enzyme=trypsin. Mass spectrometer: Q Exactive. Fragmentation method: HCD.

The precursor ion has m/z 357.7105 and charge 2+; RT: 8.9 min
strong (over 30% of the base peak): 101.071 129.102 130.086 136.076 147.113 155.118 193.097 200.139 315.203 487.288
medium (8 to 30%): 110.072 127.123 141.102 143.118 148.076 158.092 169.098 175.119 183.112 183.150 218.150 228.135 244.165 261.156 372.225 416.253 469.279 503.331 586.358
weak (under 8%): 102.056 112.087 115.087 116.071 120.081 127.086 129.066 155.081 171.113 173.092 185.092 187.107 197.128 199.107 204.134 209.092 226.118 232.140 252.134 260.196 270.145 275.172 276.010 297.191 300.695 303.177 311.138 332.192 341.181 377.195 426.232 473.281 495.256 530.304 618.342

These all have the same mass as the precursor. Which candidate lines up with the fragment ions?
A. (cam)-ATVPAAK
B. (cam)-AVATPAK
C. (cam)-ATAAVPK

The answer is B. Match counts for b and y ions: 5 for A, 8 for B and 4 for C.

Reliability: 0.90
Interpreted peaks:
101.071  a1
129.066  b1
129.102  y1-H2O
130.086  y1-NH3
141.102  PA-CO internal
143.118  VA-CO internal
147.113  y1
155.081  AT-H2O internal
169.098  PA internal
171.113  VA internal
173.092  AT internal
199.107  TP internal
200.139  a2
218.150  y2
228.135  b2
252.134  ATP-H2O internal
270.145  ATP internal
297.191  y3-H2O
315.203  y3
341.181  ATPA internal
416.253  y4
469.279  y5-H2O
487.288  y5
586.358  y6